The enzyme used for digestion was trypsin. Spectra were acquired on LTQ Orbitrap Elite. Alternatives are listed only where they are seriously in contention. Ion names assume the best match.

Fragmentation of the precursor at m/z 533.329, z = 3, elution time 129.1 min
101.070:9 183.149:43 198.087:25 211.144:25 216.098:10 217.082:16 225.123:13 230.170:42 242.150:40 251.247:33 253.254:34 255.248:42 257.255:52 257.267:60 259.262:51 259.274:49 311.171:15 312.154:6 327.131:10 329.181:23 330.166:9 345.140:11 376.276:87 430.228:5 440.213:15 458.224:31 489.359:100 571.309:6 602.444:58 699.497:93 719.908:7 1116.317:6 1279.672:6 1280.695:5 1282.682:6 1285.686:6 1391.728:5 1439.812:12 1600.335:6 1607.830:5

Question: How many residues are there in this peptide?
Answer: It contains 12 residues.

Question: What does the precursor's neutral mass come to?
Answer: Result 1596.965 Da; calc: (m/z − 1.00728) × 3.

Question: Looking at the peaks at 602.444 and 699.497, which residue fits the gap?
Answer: For a gap of 97.053, the match is proline (P), with residue mass 97.053.

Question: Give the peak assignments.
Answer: y1+ +K[TMT6plex] 376.28, y2+ +I 489.36, y3+ +L 602.44, y4+ +P 699.50, b2+ +IQ 242.15, b3+ +S 329.18, b4+ +E 458.22, b5+ +I 571.31, b2-NH3+ 225.12, b3-H2O+ 311.17, b3-NH3+ 312.15, b4-H2O+ 440.21, a4+ 430.23, int LP-CO 183.15, int QS-H2O 198.09, int LP 211.14, int QS 216.10, int SE 217.08, int QSE-H2O 327.13, int SEI 330.17, int QSE 345.14, Q immonium 101.07, tag ion 230.17

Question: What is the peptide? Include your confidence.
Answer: IQSEIQSLPLIK[TMT6plex] (prob. 99%)

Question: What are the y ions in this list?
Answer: y1, y2, y3 and y4.

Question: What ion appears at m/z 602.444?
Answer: m/z 602.444 is due to y3+, that is, the last 3 residues (LIK), charge 1+.